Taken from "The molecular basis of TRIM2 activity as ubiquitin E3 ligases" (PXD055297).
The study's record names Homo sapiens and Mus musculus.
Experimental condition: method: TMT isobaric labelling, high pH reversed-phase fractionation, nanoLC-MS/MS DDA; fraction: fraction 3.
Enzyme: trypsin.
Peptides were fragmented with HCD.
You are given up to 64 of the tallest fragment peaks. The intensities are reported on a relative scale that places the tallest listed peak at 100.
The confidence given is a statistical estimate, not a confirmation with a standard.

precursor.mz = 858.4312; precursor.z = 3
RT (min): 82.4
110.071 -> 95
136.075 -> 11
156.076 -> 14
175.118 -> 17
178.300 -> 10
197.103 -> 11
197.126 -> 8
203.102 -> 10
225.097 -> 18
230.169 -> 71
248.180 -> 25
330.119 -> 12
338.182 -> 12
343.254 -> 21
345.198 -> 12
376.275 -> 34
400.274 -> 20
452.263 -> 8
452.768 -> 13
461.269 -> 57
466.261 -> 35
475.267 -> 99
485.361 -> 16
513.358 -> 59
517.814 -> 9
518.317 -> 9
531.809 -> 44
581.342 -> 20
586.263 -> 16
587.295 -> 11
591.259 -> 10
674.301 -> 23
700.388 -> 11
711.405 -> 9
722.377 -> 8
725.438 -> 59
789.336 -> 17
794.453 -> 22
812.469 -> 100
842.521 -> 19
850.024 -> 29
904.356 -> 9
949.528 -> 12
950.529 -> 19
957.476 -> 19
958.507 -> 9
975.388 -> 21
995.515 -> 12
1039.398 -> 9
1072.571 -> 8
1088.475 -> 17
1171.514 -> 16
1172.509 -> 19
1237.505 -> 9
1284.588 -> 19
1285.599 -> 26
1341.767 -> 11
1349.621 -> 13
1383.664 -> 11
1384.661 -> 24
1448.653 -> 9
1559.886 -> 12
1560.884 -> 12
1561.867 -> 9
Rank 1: (+229.16)-LGIPDSHIVLM(+15.99)LADDM(+15.99)AC(+57.02)NAR
Conf.: 0.99
Close rivals: -
Modified residues: a TMT 6/10/11-plex tag on the N-terminus, oxidation on M11, oxidation on M16 and carbamidomethylation on C18
Theoretical neutral mass: 2572.2651 Da
Error: +2.6 ppm
Share of listed intensity explained: 58%
Bonds covered: 12 of 20
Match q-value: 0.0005
Organism: Mus musculus
Residues whose order the peaks leave open: P4-D5, L10-M11, A13-M16, A17-A20
Matched peaks: {"immonium H": 110.071, "y1+": 175.118, "int(SH-CO)": 197.103, "int(SH)": 225.097, "tag ion": 230.169, "int(SHI)": 338.182, "b1+": 343.254, "b2+": 400.274, "b7-H2O++": 466.261, "b7++": 475.267, "a3+": 485.361, "b3+": 513.358, "b8++": 531.809, "b9++": 581.342, "y5+": 591.259, "y6-CH4SO+": 674.301, "b11++": 711.405, "b5+": 725.438, "b6-H2O+": 794.453, "b6+": 812.469, "y8-CH4SO+": 904.356, "b7+": 949.528, "y9-CH4SO+": 975.388, "y9+": 1039.398, "y10-CH4SO+": 1088.475}